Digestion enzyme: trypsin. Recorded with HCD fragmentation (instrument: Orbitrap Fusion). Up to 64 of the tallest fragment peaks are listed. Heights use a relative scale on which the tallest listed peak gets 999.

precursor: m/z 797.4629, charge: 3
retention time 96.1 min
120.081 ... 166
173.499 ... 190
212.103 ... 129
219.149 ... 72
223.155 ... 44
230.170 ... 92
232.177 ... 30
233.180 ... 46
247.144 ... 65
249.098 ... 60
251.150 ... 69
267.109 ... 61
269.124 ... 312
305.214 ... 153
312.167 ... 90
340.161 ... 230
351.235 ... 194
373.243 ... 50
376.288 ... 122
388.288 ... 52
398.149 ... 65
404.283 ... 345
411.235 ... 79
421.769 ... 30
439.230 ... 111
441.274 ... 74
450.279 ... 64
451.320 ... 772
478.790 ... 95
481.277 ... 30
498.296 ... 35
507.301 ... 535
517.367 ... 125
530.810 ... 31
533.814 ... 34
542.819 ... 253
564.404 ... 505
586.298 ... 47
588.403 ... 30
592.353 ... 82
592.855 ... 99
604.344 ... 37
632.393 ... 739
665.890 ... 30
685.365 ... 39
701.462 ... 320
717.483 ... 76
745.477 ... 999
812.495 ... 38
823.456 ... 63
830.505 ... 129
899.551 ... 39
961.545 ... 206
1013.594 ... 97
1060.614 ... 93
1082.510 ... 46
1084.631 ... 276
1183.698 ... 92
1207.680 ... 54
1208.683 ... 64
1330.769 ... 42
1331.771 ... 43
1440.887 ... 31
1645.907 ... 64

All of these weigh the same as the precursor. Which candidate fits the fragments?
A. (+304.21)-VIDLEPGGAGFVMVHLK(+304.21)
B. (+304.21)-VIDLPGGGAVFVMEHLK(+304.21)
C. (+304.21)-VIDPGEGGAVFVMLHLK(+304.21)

It's B: (+304.21)-VIDLPGGGAVFVMEHLK(+304.21). In terms of matched b and y ions, the counts are 10 for A, 22 for B and 7 for C.

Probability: 99%
Explained peaks: b4 at 745.48, y1 at 451.32, b3 at 632.39, y2 at 564.40, b1 at 404.28, y3 at 701.46, internal PGGG at 269.12, b9 at 1084.63, internal PGGGA at 340.16, y5 at 961.55, y3^2+ at 351.24, imm F at 120.08, whole tag at 305.21, y4 at 830.51, internal PGG at 212.10, b2 at 517.37, a1 at 376.29, internal PGGGAV at 439.23, b8 at 1013.59, y6 at 1060.61, b10 at 1183.70, a4 at 717.48, internal VF-CO at 219.15, internal HL at 251.15, internal MEH at 398.15, internal VF at 247.14, y7 isotope at 1208.68, y13 at 1645.91, y13^2+ at 823.46, internal EH at 267.11, internal EH-H2O at 249.10, y7 at 1207.68, internal HL-CO at 223.16, b11 isotope at 1331.77, b11 at 1330.77, b6 at 899.55, y4-H2O at 812.50, y7^2+ at 604.34, y6^2+ at 530.81, y5^2+ at 481.28